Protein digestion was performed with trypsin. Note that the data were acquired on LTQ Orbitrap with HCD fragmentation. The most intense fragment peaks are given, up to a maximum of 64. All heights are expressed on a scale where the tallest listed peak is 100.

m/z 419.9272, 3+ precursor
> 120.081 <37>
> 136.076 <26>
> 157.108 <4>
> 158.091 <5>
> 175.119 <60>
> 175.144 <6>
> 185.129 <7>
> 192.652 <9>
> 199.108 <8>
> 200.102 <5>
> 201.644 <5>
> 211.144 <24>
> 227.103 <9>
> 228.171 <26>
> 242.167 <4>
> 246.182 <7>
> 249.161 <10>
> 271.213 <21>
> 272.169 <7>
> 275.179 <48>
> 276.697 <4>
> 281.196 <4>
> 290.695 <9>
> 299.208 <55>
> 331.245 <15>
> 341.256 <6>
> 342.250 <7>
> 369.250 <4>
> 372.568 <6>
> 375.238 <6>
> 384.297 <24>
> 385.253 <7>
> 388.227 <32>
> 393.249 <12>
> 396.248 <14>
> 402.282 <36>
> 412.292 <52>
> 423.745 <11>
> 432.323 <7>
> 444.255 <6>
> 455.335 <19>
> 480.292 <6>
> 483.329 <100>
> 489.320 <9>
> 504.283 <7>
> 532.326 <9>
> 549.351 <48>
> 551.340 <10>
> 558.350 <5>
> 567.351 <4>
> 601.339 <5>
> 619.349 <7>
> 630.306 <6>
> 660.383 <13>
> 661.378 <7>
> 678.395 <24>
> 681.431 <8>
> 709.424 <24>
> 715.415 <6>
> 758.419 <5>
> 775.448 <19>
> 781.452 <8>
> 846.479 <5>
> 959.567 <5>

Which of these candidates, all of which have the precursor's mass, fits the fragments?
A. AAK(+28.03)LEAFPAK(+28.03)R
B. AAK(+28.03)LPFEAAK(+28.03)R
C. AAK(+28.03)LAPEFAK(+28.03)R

C

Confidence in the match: 90%
Peak identities: [(175.119, "y1"), (331.245, "y2"), (402.282, "y3"), (201.644, "y3^2+"), (549.351, "y4"), (275.179, "y4^2+"), (678.395, "y5"), (775.448, "y6"), (388.227, "y6^2+"), (846.479, "y7"), (423.745, "y7^2+"), (959.567, "y8"), (480.292, "y8^2+"), (558.350, "y9^2+"), (372.568, "y9^3+"), (396.248, "y10^3+"), (299.208, "b3"), (412.292, "b4"), (483.329, "b5"), (242.167, "b5^2+"), (290.695, "b6^2+"), (709.424, "b7"), (157.108, "y1-H2O"), (158.091, "y1-NH3"), (385.253, "y3-NH3"), (532.326, "y4-NH3"), (660.383, "y5-H2O"), (758.419, "y6-NH3"), (281.196, "b3-H2O"), (271.213, "a3"), (384.297, "a4"), (455.335, "a5"), (681.431, "a7"), (185.129, "int LA"), (199.108, "int PE-CO"), (227.103, "int PE"), (228.171, "int AK(+28.03)"), (341.256, "int AK(+28.03)L"), (375.238, "int FAK(+28.03)"), (504.283, "int EFAK(+28.03)"), (120.081, "imm F")]